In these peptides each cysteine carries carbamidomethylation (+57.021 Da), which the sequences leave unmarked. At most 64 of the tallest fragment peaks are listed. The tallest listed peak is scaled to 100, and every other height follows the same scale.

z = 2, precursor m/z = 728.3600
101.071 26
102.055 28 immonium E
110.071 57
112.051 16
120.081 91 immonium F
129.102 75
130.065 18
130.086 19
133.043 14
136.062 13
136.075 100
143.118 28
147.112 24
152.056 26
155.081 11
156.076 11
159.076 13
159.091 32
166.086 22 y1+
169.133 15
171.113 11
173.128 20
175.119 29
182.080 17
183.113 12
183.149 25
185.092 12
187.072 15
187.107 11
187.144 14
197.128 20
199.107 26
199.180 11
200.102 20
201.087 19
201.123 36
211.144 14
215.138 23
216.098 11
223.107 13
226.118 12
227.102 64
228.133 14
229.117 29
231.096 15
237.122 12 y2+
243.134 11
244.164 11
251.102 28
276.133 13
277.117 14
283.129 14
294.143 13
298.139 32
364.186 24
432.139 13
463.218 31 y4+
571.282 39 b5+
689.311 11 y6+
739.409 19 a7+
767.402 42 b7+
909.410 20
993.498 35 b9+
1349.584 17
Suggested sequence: GRELDPVPEPEAF
Est. probability: 0.75
Neutral mass: 1454.705 Da

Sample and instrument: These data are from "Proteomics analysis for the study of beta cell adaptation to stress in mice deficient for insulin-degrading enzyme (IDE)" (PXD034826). Species: Mus musculus. The sample: strain: NOD; material: pancreatic islets. The protease used was trypsin. Instrument | timsTOF. Peaks come from MaxQuant's processed lists, in which most multiply charged fragments are given as 1+.